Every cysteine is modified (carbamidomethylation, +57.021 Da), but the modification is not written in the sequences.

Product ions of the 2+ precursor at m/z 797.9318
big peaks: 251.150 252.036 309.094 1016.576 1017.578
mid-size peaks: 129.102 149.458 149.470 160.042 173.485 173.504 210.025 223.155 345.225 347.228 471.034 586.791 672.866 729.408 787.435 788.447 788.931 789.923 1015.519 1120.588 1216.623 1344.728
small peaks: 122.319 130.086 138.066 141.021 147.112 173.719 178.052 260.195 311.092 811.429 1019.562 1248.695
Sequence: HLKGQQDEALQSLK, almost certain, 99%
Formula: C68H115N21O23 | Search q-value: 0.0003 | Neutral mass: 1593.849 Da
Peak identities:
ion	m/z
y1-H2O	129.10
y1-NH3	130.09
y1	147.11
a2	223.16
b2	251.15
y2	260.20
y3	347.23
y12++	672.87
y13++	729.41
y7	788.45
precursor-H2O++	788.93
b10	1120.59
y11	1216.62
y12	1344.73

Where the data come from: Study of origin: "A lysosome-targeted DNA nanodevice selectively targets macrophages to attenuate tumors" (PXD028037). Organism of origin: Mus musculus. Protease for the digest: trypsin. Spectra were acquired by HCD fragmentation; the instrument was Orbitrap Fusion Lumos.